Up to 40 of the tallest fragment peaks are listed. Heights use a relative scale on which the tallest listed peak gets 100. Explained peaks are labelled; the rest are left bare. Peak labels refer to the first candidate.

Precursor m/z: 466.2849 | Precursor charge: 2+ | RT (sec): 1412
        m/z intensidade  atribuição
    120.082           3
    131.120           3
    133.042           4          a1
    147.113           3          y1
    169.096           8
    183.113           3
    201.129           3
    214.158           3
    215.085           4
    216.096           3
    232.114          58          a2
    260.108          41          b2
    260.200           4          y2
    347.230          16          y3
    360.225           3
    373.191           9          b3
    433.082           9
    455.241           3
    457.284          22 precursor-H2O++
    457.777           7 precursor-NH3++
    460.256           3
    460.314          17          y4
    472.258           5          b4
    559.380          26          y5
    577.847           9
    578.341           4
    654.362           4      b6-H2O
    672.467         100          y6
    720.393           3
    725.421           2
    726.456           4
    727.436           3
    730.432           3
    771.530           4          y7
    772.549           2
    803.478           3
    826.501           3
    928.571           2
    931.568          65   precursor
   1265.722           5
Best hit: C[+57.0215]VLVISLK, 99%
Calculated mass: 930.5572 Da; Intensity explained: 81%; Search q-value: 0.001; Neutral mass: 930.555 Da

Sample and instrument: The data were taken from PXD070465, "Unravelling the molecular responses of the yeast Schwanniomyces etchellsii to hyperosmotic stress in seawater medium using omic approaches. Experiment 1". Experimental condition: organism: Schwanniomyces etchellsii; strain: CECT 11406; material: yeast cells. enzyme=trypsin. The instrument was TripleTOF 6600+.